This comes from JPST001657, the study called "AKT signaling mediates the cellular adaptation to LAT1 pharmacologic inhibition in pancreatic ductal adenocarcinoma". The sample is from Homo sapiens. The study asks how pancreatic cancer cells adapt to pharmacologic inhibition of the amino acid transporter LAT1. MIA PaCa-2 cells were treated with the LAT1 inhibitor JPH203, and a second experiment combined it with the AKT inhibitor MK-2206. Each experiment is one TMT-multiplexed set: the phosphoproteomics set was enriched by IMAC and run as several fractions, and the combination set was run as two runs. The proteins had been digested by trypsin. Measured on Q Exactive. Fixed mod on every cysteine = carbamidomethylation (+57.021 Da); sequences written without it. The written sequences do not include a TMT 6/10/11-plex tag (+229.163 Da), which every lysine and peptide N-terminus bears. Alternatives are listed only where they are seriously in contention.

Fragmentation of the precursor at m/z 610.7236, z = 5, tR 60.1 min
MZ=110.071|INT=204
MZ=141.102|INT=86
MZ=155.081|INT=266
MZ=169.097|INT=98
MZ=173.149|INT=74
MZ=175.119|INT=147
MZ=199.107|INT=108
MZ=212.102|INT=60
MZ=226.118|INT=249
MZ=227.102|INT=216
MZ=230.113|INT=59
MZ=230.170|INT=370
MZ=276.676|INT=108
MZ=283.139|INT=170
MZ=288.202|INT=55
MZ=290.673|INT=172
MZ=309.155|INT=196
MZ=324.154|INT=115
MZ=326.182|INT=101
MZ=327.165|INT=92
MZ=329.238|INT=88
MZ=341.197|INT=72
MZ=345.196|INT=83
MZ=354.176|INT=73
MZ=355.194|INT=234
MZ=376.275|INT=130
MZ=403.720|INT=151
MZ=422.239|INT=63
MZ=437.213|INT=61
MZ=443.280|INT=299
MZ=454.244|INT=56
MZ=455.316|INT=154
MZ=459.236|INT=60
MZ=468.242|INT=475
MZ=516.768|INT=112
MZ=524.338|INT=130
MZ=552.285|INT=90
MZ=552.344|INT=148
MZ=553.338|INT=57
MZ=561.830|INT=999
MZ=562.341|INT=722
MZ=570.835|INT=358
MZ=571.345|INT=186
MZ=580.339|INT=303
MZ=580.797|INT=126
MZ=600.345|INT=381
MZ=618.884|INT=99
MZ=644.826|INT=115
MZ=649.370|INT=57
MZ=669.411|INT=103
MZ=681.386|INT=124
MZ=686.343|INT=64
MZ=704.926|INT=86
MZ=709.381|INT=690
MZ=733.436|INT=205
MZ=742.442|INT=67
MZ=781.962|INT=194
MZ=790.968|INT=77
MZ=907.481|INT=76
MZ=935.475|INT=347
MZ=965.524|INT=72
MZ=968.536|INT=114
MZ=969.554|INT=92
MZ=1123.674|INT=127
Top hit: VNHEPEPAGGATPGATLPKS[+79.9663]PSQLR
Reliability: 0.99
Mods: phosphorylation on S20
Molecular formula: C124[13C]8H216N35[15N]2O43P
Calculated mass: 3048.5799 Da
Bonds covered: 13 of 24
Protein: Myc box-dependent-interacting protein 1 (BIN1, O00499)
Protein positions: 312-336
Protein's organism: Homo sapiens
Fragment matches:
- 110.071: imm. H
- 141.102: PA-CO internal
- 155.081: PG internal
- 169.097: PA internal
- 175.119: y1
- 199.107: TP internal
- 212.102: GAT-H2O internal
- 226.118: PAG internal
- 227.102: EP internal
- 230.113: GAT internal
- 230.170: tag ion
- 283.139: PAGG internal
- 288.202: y2
- 290.673: b3 2+
- 324.154: PEP internal
- 327.165: GATP internal
- 329.238: b1
- 354.176: PAGGA internal
- 355.194: b4 2+
- 403.720: b5 2+
- 443.280: b2
- 455.316: PK internal
- 459.236: b6-H2O 2+
- 468.242: b6 2+
- 516.768: b7 2+
- 552.285: b8 2+
- 552.344: a3
- 580.339: b3
- 580.797: b9 2+
- 600.345: y5
- 618.884: y9-H3PO4 2+
- 644.826: b11 2+
- 669.411: y10-H3PO4 2+
- 681.386: a4
- 686.343: b12-H2O 2+
- 704.926: y11-H3PO4 2+
- 709.381: b4
- 733.436: y12-H3PO4 2+
- 781.962: y13-H3PO4 2+
- 907.481: a6
- 935.475: b6
- 1123.674: y8-H3PO4